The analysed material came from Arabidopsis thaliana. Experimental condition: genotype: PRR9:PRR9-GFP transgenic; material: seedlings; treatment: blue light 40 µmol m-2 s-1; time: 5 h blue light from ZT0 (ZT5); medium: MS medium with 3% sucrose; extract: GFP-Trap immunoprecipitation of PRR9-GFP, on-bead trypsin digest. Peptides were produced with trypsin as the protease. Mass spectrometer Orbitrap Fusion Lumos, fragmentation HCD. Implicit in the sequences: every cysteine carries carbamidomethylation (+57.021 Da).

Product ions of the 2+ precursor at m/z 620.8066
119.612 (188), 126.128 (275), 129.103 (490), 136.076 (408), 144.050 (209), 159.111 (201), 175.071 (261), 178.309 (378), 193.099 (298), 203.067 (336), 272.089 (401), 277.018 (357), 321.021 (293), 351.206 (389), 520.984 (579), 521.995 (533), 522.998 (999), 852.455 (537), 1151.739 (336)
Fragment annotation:
129.10: y1-H2O
175.07: a2
203.07: b2
272.09: b3-H2O
351.21: y3
852.46: y8
Leading candidate: SDSVSESVVFGK
Probability: 90%
Formula: C53H85N13O21
Theoretical neutral mass: 1239.5983 Da
Precursor mass error: +0.3 ppm